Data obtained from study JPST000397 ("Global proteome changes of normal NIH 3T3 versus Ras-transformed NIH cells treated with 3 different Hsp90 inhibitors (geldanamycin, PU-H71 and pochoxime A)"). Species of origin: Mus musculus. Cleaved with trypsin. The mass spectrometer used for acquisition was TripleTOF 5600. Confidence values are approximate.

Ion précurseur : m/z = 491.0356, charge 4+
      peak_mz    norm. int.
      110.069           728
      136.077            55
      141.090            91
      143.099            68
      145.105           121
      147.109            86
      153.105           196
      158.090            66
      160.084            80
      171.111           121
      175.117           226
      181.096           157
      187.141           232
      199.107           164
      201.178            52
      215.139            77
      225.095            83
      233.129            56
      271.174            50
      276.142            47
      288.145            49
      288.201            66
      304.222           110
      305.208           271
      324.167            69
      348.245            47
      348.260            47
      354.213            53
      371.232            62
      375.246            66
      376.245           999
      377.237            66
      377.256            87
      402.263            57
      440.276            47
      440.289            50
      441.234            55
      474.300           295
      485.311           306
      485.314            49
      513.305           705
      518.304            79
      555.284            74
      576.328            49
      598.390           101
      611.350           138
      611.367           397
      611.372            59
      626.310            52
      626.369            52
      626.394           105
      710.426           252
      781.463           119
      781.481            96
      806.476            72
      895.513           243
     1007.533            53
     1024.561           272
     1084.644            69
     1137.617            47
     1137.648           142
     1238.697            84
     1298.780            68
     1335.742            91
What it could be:
1. [iTRAQ8plex]-AHLPTIENAVHSVLR (0.99)
Modifications: an iTRAQ 8-plex tag on the N-terminus
Theoretical neutral mass: 1960.1161 Da
Precursor mass error: -1.4 ppm
Explained intensity: 65%
Backbone bonds with an ion: 13 of 14
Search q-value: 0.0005
Protein match: IKBKB interacting protein (Ikbip, E9QMH7)
Location: 268-282
Organism: Mus musculus
Stretches of unproven order: S12-V13
Explained peaks: 110.069 -> imm(H), 158.090 -> y1-NH3, 171.111 -> internal AV, 175.117 -> y1, 181.096 -> internal PT-H2O, 199.107 -> internal PT, 215.139 -> internal TI, 271.174 -> y2-NH3, 288.201 -> y2, 324.167 -> internal VHS, 348.260 -> a1, 376.245 -> b1, 441.234 -> internal PTIE, 474.300 -> y4, 485.314 -> a2, 513.305 -> b2, 598.390 -> a3, 611.367 -> y5, 626.310 -> internal PTIENA, 626.394 -> b3, 710.426 -> y6, 781.463 -> y7, 806.476 -> b5-H2O, 895.513 -> y8, 1007.533 -> y9-NH3, 1024.561 -> y9, 1137.648 -> y10, 1238.697 -> y11, 1335.742 -> y12